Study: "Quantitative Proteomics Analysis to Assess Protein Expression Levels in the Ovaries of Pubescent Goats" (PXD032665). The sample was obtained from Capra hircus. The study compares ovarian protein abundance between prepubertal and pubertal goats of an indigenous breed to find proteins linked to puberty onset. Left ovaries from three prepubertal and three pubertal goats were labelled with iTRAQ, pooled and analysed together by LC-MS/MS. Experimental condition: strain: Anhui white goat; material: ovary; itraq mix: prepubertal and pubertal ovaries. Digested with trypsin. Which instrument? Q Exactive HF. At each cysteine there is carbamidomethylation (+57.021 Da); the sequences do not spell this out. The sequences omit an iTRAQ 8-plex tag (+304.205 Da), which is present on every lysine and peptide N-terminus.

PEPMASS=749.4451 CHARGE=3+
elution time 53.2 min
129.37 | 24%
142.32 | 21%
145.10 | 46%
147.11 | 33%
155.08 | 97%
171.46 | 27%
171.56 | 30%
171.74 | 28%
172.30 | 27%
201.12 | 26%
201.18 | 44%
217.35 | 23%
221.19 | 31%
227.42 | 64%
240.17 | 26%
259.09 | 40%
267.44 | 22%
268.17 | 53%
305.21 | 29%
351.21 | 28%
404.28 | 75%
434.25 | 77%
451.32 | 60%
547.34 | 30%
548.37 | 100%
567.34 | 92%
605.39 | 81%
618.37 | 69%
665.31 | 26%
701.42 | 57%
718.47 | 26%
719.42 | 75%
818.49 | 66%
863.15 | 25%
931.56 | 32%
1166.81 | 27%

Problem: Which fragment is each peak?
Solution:
ion	m/z
int(PGL)	268.17
intact tag	305.21
b1	434.25
y1	451.32
b2	547.34
y2	548.37
y3	605.39
b3	618.37
b4-H2O	701.42
y4	718.47
b4	719.42
b5	818.49
b6	931.56

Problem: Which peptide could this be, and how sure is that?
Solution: ELATVLSDQPGLLGPK
Assignment confidence: almost certain

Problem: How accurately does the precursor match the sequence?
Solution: The computed m/z is 749.4454; the error is therefore -0.4 ppm.

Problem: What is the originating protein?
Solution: Nck-associated protein 1 (NCKAP1, A0A452E1J8), residues 358 to 373 (shared; other genes: 2).